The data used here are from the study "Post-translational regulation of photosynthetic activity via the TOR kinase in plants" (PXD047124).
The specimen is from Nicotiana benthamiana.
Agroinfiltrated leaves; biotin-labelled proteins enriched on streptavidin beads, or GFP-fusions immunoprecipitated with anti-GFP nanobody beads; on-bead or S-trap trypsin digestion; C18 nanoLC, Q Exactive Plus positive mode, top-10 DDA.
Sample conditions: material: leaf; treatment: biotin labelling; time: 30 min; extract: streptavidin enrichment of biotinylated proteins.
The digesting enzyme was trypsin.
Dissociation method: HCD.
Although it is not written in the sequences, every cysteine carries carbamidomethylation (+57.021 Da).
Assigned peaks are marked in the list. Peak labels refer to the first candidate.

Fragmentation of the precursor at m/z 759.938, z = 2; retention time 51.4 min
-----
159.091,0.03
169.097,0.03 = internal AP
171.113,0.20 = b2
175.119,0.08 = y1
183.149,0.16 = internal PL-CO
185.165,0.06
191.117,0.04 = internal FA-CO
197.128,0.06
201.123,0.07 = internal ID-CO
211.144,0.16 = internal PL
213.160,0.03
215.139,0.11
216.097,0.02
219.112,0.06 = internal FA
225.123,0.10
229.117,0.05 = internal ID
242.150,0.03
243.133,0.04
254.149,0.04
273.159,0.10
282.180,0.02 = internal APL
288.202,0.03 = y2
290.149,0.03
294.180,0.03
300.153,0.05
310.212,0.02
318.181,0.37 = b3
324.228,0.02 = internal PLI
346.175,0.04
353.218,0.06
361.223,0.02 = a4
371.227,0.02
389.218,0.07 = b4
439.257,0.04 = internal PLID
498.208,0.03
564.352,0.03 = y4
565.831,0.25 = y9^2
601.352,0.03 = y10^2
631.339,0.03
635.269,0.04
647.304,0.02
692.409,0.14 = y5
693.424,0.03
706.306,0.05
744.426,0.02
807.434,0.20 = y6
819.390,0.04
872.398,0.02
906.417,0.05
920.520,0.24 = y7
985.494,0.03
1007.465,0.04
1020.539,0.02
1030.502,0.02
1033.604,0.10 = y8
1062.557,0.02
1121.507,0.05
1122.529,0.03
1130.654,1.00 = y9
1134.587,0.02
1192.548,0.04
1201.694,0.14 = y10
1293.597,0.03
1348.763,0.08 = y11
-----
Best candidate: AVFAPLIDQYILR (0.99)
Matched intensity: 70%; Measured neutral mass: 1517.861 Da; Stretches of unproven order: A1-V2, Y10-I11
Apparently also in the isolation window: ELGVPIVM[Oxidation]HDYLTGGFTANTSLAHYCR (4+), giving b2 243.133, b3 300.153, y4 635.269, y5 706.306, y6 819.390, y10 1192.548, y11 1293.597